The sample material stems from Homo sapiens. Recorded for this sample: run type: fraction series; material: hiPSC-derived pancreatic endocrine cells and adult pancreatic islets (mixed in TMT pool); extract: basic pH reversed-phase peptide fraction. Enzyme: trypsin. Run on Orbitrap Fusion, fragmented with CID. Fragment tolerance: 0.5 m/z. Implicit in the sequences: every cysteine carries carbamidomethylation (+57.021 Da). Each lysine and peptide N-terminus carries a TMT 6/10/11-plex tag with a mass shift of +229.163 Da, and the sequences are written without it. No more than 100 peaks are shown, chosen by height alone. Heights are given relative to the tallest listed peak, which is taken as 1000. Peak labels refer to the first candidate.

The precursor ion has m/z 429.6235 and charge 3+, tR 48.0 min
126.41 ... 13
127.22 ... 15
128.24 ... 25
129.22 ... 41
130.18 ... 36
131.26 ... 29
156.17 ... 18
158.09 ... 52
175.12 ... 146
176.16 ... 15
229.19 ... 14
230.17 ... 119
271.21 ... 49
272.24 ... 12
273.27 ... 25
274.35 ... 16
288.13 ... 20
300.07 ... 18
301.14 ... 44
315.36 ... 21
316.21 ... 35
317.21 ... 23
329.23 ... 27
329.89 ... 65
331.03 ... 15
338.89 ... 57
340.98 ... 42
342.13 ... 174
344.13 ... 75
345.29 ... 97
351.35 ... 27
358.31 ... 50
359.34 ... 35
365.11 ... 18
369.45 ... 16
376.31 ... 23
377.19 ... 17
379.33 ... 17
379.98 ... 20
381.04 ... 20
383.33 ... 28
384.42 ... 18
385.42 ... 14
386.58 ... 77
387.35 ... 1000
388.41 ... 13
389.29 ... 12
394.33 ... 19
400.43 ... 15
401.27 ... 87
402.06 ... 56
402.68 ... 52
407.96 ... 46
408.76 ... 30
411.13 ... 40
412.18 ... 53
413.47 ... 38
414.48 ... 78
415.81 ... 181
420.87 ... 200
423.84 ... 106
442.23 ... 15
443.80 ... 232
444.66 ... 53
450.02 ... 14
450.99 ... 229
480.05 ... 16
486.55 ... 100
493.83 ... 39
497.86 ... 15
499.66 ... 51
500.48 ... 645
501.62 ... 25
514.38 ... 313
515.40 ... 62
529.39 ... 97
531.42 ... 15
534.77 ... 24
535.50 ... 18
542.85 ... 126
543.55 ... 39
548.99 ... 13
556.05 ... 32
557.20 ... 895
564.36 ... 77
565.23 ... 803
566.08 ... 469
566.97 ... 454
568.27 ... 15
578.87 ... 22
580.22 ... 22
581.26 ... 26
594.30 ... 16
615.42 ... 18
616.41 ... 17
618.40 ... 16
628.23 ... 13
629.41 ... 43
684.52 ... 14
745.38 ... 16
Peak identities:
175.12: y1 +R
401.27: y3 +IL
514.38: y4 +L
629.41: y5 +D
315.36: y5++
301.14: b1 +A
387.35: b3++ +KD
443.80: b4++ +L
500.48: b5++ +I
557.20: b6++ +L
273.27: a1
423.84: p-H2O+++
515.40: y4 isotope
Peptide candidates:
* AKDLILR (0.99)
Error: -0.1 ppm | Explained intensity: 41% | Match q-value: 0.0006 | Observed mass: 1285.849 Da